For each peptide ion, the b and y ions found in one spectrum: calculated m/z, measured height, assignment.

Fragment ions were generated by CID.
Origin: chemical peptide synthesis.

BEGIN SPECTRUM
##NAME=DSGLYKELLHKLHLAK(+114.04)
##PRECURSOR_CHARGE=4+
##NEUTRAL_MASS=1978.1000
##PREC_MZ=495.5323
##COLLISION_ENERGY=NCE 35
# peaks
m=396.252;h=1 y9+++
m=445.277;h=1 y3
m=480.791;h=2 y7++
m=481.965;h=100 y11+++
m=512.284;h=1 b13+++
m=536.235;h=2 b5
m=549.979;h=3 b14+++
m=574.014;h=3 y13+++
m=593.021;h=2 y14+++
m=593.875;h=2 y9++
m=642.851;h=2 b11++
m=658.396;h=2 y10++
END SPECTRUM

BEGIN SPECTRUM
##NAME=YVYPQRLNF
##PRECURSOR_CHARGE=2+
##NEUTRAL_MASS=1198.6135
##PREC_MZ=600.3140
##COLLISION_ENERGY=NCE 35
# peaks
m=263.139;h=36 b2
m=280.129;h=3 y2
m=387.716;h=8 y6++
m=393.213;h=2 y3
m=426.202;h=31 b3
m=460.753;h=3 b7++
m=469.248;h=98 y7++
m=517.775;h=20 b8++
m=518.782;h=1 y8++
m=523.255;h=1 b4
m=549.314;h=4 y4
m=651.314;h=1 b5
m=677.373;h=2 y5
m=774.426;h=100 y6
m=807.415;h=3 b6
m=920.499;h=8 b7
m=937.489;h=48 y7
m=1034.542;h=1 b8
END SPECTRUM

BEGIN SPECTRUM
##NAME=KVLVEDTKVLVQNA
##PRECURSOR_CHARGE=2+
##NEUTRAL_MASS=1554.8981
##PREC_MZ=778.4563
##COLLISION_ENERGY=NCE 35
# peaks
m=228.171;h=3 b2
m=332.156;h=11 y3
m=341.255;h=9 b3
m=431.225;h=9 y4
m=440.323;h=20 b4
m=457.271;h=2 b8++
m=494.277;h=1 y9++
m=544.309;h=8 y5
m=558.798;h=2 y10++
m=563.348;h=5 b10++
m=569.366;h=16 b5
m=608.333;h=5 y11++
m=612.882;h=9 b11++
m=643.377;h=10 y6
m=664.875;h=5 y12++
m=676.911;h=32 b12++
m=684.393;h=56 b6
m=714.409;h=12 y13++
m=733.932;h=100 b13++
m=771.472;h=5 y7
m=785.440;h=8 b7
m=872.520;h=38 y8
m=913.535;h=23 b8
m=987.547;h=21 y9
m=1012.604;h=25 b9
m=1116.589;h=36 y10
m=1125.688;h=44 b10
m=1215.658;h=16 y11
m=1224.756;h=71 b11
m=1328.742;h=20 y12
m=1352.815;h=6 b12
m=1427.810;h=8 y13
END SPECTRUM

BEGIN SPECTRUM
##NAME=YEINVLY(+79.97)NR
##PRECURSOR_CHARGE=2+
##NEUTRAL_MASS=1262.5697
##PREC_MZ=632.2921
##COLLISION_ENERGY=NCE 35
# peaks
m=289.162;h=5 y2
m=293.113;h=34 b2
m=406.197;h=11 b3
m=486.239;h=21 y7++
m=520.240;h=11 b4
m=532.192;h=47 y3
m=550.760;h=3 y8++
m=619.309;h=38 b5
m=645.276;h=100 y4
m=732.393;h=14 b6
m=744.344;h=27 y5
m=858.387;h=48 y6
m=971.471;h=40 y7
m=975.422;h=5 b7
m=1089.465;h=2 b8
m=1100.514;h=1 y8
END SPECTRUM

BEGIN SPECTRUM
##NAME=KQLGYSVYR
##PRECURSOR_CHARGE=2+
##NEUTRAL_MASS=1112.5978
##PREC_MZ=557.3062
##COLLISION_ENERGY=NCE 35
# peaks
m=175.119;h=4 y1
m=214.137;h=3 b4++
m=257.161;h=7 b2
m=338.182;h=10 y2
m=339.184;h=2 b6++
m=370.245;h=8 b3
m=427.266;h=3 b4
m=437.251;h=6 y3
m=493.259;h=8 y8++
m=524.283;h=32 y4
m=590.330;h=5 b5
m=687.346;h=13 y5
m=744.367;h=70 y6
m=776.430;h=4 b7
m=857.452;h=100 y7
m=939.493;h=4 b8
m=985.510;h=64 y8
END SPECTRUM

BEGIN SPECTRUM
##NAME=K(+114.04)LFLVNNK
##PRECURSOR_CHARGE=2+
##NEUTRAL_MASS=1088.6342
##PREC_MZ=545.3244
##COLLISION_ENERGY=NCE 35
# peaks
m=261.156;h=15 y2
m=294.179;h=1 y5++
m=308.694;h=1 b4++
m=356.229;h=45 b2
m=358.229;h=16 b5++
m=367.713;h=1 y6++
m=375.199;h=32 y3
m=415.250;h=8 b6++
m=424.255;h=3 y7++
m=472.272;h=26 b7++
m=474.267;h=44 y4
m=503.298;h=38 b3
m=587.351;h=47 y5
m=616.382;h=30 b4
m=715.450;h=36 b5
m=734.420;h=100 y6
m=829.493;h=13 b6
m=847.504;h=50 y7
m=943.536;h=13 b7
END SPECTRUM

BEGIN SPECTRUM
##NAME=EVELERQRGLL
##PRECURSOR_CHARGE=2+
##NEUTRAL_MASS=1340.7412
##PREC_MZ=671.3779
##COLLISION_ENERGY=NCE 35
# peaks
m=229.118;h=4 b2
m=358.161;h=5 b3
m=371.738;h=47 y6++
m=436.259;h=11 y7++
m=442.727;h=2 b7++
m=458.309;h=9 y4
m=492.801;h=65 y8++
m=520.778;h=30 b8++
m=549.289;h=18 b9++
m=557.322;h=11 y9++
m=586.367;h=18 y5
m=600.288;h=5 b5
m=605.831;h=72 b10++
m=606.857;h=100 y10++
m=742.468;h=12 y6
m=756.389;h=9 b6
m=884.447;h=7 b7
m=1097.570;h=5 b9
END SPECTRUM

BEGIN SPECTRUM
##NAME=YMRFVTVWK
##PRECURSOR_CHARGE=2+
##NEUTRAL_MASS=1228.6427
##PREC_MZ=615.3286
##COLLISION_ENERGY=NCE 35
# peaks
m=267.158;h=2 y4++
m=299.644;h=2 b4++
m=316.692;h=8 y5++
m=333.192;h=32 y2
m=432.261;h=5 y3
m=451.212;h=5 b3
m=468.277;h=2 y7++
m=533.308;h=12 y4
m=542.276;h=4 b8++
m=598.281;h=7 b4
m=632.377;h=2 y5
m=697.349;h=13 b5
m=779.445;h=5 y6
m=798.397;h=12 b6
m=897.465;h=100 b7
m=935.546;h=2 y7
m=1083.544;h=56 b8
END SPECTRUM

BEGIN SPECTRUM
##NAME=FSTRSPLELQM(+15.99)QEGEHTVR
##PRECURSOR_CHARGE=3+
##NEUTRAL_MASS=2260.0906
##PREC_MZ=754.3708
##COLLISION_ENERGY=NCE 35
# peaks
m=274.187;h=8 y2
m=349.683;h=8 y6++
m=375.235;h=31 y3
m=459.738;h=8 b8++
m=492.257;h=8 b4
m=512.294;h=38 y4
m=516.280;h=15 b9++
m=551.751;h=31 y9++
m=579.289;h=8 b5
m=580.309;h=38 b10++
m=615.780;h=8 y10++
m=641.337;h=15 y5
m=653.827;h=38 b11++
m=672.322;h=46 y11++
m=676.341;h=15 b6
m=698.358;h=92 y6
m=717.856;h=23 b12++
m=736.844;h=100 y12++
m=782.377;h=15 b13++
m=789.425;h=31 b7
m=810.888;h=8 b14++
m=827.401;h=62 y7
m=841.912;h=15 y14++
m=875.409;h=8 b15++
m=885.428;h=15 y15++
m=918.468;h=92 b8
m=943.939;h=31 b16++
m=955.459;h=54 y8
m=963.479;h=8 y16++
m=994.463;h=23 b17++
m=1014.002;h=15 y17++
m=1031.552;h=62 b9
m=1043.997;h=38 b18++
m=1102.495;h=46 y9
m=1159.611;h=38 b10
END SPECTRUM